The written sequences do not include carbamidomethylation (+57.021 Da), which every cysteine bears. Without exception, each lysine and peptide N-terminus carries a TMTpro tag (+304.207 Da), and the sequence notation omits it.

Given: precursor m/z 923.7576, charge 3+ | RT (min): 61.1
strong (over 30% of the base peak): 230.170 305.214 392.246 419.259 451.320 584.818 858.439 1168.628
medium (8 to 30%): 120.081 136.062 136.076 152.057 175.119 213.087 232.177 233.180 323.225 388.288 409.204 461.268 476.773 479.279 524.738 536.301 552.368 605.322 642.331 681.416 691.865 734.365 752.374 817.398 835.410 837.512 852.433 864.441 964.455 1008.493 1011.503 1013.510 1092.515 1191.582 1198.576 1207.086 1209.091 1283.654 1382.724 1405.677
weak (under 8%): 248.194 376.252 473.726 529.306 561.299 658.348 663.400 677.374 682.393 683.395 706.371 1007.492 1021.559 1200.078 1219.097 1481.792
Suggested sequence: SSGSET[+79.9663]EQVVDFS[+79.9663]DRETK (prob. 75%); else SSGS[+79.9663]ETEQVVDFS[+79.9663]DRETK (prob. 20%)
Protein match: Histone acetyltransferase KAT7 (Kat7, Q5SVQ0) | Residues: 101-118 | Taxon: Mus musculus | Precursor neutral mass: 2768.251 Da
Peaks accounted for (top candidate):
F immonium 120.081
intact tag 305.214
b1 392.246
y4(2+) 419.259
y1 451.320
b2-18 461.268
y5(2+) 476.773
b2 479.279
b3 536.301
y2 552.368
y7-98(2+) 584.818
b4-18 605.322
y8-98(2+) 642.331
y3-18 663.400
y3 681.416
y9-98(2+) 691.865
b5-18 734.365
b5 752.374
b6-98 835.410
y4 837.512
b7-98 964.455
y6-98 1021.559
b8-98 1092.515
y7-98 1168.628
b9-98 1191.582
y8-98 1283.654
y9-98 1382.724
b11-98 1405.677
y10-98 1481.792

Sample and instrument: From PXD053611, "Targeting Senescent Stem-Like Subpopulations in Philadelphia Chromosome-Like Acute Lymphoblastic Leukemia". Sample species: Mus musculus. Sample details: run type: fraction series; material: leukemia cells from xenograft; health: CRLF2-rearranged Ph-like B-cell acute lymphoblastic leukemia; treatment: ruxolitinib in vivo; extract: TiO2 phosphopeptide enrichment; mixed channels: ruxolitinib 0, 3, 7, 28, 56 days in two xenograft models; fraction: 7. Protein digestion was performed with trypsin. Instrument and fragmentation method: Q Exactive HF, HCD.